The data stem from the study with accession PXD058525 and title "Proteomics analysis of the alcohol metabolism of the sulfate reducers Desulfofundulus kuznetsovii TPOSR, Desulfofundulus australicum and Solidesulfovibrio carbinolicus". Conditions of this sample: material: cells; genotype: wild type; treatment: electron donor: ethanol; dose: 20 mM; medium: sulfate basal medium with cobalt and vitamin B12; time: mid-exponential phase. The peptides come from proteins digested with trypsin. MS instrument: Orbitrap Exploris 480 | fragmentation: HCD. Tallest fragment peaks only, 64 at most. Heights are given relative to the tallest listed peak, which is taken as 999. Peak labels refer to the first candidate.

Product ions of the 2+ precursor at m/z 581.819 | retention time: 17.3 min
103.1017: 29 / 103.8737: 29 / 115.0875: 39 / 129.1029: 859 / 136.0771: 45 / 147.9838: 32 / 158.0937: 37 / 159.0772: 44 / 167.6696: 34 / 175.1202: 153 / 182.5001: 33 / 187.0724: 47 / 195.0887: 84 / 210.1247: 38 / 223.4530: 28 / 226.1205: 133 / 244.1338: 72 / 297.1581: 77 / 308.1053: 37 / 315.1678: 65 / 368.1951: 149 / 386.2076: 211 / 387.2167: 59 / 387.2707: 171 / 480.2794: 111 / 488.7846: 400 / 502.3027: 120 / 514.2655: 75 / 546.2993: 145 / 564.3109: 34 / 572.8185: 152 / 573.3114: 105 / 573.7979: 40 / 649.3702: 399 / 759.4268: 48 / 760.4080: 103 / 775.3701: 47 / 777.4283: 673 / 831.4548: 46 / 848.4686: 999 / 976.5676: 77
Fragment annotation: 158.0937 (y1-NH3) | 159.0772 (a2) | 175.1202 (y1) | 187.0724 (b2) | 297.1581 (b3-H2O) | 315.1678 (b3) | 368.1951 (b4-H2O) | 386.2076 (b4) | 387.2707 (y3) | 488.7846 (y8++) | 502.3027 (y4) | 514.2655 (b5) | 546.2993 (y9++) | 572.8185 (precursor-H2O++) | 649.3702 (y5) | 759.4268 (y6-H2O) | 760.4080 (y6-NH3) | 777.4283 (y6) | 848.4686 (y7) | 976.5676 (y8)
First choice: ADKAQFDLVR
How sure: 99%
Other possibilities: none in contention
Mods: none | Calculated mass: 1161.6142 Da | Matched intensity: 68% | Cleavages seen: 8 of 9 | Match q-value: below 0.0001 | Source protein: Glycerol-3-phosphate dehydrogenase (C3Y92_12695, A0A4P6HLH1) | Location: 75-84